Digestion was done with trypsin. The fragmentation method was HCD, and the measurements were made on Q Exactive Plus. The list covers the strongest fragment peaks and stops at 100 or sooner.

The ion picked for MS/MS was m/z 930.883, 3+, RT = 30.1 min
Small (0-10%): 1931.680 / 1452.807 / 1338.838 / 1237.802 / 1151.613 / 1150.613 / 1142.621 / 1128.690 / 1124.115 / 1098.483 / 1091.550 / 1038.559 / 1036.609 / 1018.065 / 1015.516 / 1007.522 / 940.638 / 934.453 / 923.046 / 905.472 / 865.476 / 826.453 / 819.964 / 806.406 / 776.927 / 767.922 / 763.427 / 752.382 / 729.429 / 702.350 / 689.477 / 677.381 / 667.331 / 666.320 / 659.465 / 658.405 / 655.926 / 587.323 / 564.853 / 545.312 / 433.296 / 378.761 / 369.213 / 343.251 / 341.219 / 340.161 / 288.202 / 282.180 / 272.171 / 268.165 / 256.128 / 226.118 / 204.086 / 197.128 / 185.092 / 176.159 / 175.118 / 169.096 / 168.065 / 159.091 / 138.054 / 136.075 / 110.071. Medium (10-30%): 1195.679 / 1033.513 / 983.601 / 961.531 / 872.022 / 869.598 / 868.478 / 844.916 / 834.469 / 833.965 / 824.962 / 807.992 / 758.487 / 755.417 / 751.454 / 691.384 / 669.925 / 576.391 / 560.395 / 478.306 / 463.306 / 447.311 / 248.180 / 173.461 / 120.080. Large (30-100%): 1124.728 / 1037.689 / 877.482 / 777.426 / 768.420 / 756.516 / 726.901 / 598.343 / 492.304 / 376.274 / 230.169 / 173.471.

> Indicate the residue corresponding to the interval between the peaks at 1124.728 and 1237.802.
Gap 113.074: leucine or isoleucine (L/I), residue mass 113.084.

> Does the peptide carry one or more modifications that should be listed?
Yes, it carries a TMT 6/10/11-plex tag on the N-terminus, a TMT 6/10/11-plex tag on K2 and a TMT 6/10/11-plex tag on K20.

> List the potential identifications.
[+229.1629]-GK[+229.1629]NPQPDWATISPALPVLAK[+229.1629] - 0.99

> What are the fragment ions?
756.516 = y5 | 598.343 = b7++ | 777.426 = b10++ | 1037.689 = y8 | 726.901 = b9++ | 768.420 = b10-H2O++ | 376.274 = y1 | 877.482 = b12++ | 230.169 = cleaved tag | 492.304 = b5++ | 1124.728 = y9 | 560.395 = y3 | 691.384 = b8++ | 868.478 = b12-H2O++ | 824.962 = b11-H2O++ | 983.601 = b5 | 834.469 = b11++ iso1 | 447.311 = y2 | 833.965 = b11++ | 961.531 = b14++ | 869.598 = y6 | 669.925 = y11++ | 758.487 = b3 | 1195.679 = b7 | 169.096 = int PA | 1237.802 = y10 | 282.180 = int PAL | 378.761 = y5++ | 940.638 = y7 | 1018.065 = b15++ | 159.091 = W immonium | 256.128 = int SPA | 197.128 = int PV | 659.465 = y4 | 369.213 = int ISPA | 226.118 = int PQ | 340.161 = int NPQ | 185.092 = int SP | 1452.807 = b9

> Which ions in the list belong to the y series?
y1, y2, y3, y4, y5, y6, y7, y8, y9, y10 and y11.

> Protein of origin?
Importin subunit alpha (CTHT_0052900, G0SDT2, Chaetomium thermophilum), residues 239 to 258.

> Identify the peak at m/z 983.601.
It is b5 at m/z 983.601: the first 5 residues (GKNPQ), charge 1+.

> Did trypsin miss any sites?
Uncut after K2; total 1.